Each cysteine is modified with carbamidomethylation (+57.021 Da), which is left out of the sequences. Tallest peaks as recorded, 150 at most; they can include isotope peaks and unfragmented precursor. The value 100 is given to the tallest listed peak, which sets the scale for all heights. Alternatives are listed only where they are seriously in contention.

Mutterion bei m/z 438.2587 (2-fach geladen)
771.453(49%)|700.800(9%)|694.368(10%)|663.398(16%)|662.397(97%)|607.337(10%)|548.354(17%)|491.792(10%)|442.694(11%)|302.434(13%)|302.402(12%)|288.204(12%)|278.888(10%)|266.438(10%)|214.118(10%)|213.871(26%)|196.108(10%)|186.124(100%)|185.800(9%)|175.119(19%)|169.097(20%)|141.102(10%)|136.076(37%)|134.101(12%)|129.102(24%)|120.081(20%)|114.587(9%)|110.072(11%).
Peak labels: a2 186.124 | y5 662.397 | imm. F 120.081 | y1 175.119 | y4 548.354 | y5 13C 663.398 | y2 288.204 | b2 214.118 | b2-H2O 196.108
Top candidate: NVNFLLR, probability 95%
Chemical formula: C40H66N12O10 | Explained intensity: 50% | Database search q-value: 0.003 | Protein match: Complement C3 (C3, P01024) | Protein's organism: Homo sapiens | Measured neutral mass: 874.503 Da | Termini: one end was not made by the enzyme

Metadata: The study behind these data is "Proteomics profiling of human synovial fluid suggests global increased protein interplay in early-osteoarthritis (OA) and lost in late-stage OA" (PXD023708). Species sampled: Homo sapiens. Conditions of this sample: material: synovial fluid; clinical group: knee osteoarthritis. The protease used was trypsin. The peptide ions were fragmented by HCD; the mass spectrometer was Q Exactive HF-X.